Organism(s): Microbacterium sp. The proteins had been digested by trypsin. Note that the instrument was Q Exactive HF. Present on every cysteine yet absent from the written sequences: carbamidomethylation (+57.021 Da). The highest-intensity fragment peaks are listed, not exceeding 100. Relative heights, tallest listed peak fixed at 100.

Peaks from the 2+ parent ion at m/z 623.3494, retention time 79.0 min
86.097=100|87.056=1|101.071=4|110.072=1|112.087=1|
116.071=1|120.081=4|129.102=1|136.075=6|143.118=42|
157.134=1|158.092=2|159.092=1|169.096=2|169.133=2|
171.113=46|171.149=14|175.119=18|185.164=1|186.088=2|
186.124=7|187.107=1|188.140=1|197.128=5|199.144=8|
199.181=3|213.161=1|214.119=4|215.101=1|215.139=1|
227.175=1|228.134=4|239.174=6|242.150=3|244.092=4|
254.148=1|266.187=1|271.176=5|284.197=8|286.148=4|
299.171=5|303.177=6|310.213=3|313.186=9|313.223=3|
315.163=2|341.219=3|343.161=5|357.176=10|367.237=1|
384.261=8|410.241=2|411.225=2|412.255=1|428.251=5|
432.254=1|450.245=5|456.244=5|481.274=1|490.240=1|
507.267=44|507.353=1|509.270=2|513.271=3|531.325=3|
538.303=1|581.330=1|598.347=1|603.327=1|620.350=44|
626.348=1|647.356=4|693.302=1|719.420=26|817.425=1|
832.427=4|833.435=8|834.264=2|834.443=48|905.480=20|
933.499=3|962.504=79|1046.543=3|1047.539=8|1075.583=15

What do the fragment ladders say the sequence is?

In neutral form, the 2+ precursor at m/z 623.3494 has a mass of 1244.684 Da.

y series, C-terminal residue first, counted from water plus a proton (19.018):
y1 175.119: +156.101 = R
y2 303.177: +128.058 = Q
y3 450.245: +147.068 = F
y4 507.267: +57.022 = G
y5 620.350: +113.083 = L/I
y6 719.420: +99.070 = V
y7 834.443: +115.023 = D
y8 905.480: +71.037 = A
y9 962.504: +57.024 = G
y10 1075.583: +113.079 = L/I
Remainder from the last y ion to MH+: 170.11 = tentatively A + V, or G + L/I, order unknown

b series, reading in from the N-terminus, initial value a proton (1.007):
b2 171.113: +170.106 = tentatively A + V, or G + L/I, order unknown
b3 284.197: +113.084 = L/I
b4 341.219: +57.022 = G
b5 412.255: +71.036 = A
b7 626.348: +214.093 = tentatively D + V, order unknown

Combined: <170.106>LGADVLGFQR. These steps give only the mass of each gap. L = Leu or Ile.

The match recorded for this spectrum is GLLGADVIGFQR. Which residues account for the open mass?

170.106 Da is GL, whose residues add up to 170.106.
The peptide's calculated mass is 1244.688 Da.

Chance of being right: 0.99
Peak assignments: 175.119 -> y1, 303.177 -> y2, 450.245 -> y3, 507.267 -> y4, 620.350 -> y5, 719.420 -> y6, 834.443 -> y7, 905.480 -> y8, 962.504 -> y9, 1075.583 -> y10, 538.303 -> y10^2+, 171.113 -> b2, 284.197 -> b3, 341.219 -> b4, 412.255 -> b5, 626.348 -> b7, 158.092 -> y1-NH3, 286.148 -> y2-NH3, 490.240 -> y4-NH3, 603.327 -> y5-NH3, 817.425 -> y7-NH3, 266.187 -> b3-H2O, 509.270 -> b6-H2O, 143.118 -> a2, 313.223 -> a4, 384.261 -> a5, 185.164 -> VI-CO internal, 187.107 -> DV-CO internal, 199.181 -> LL-CO internal, 213.161 -> VI internal, 215.101 -> DV internal, 227.175 -> LL internal, 242.150 -> LGA internal, 244.092 -> GAD internal, 343.161 -> GADV internal, 357.176 -> LGAD internal, 86.097 -> L/I immonium, 101.071 -> Q immonium, 112.087 -> R-NH3 immonium, 120.081 -> F immonium
Likely also present: VVNVWDVVSAR, charge 2, m/z 622.34; its peaks: 199.144 -> b2, 313.186 -> b3, 432.254 -> y4, 531.325 -> y5, 832.427 -> y7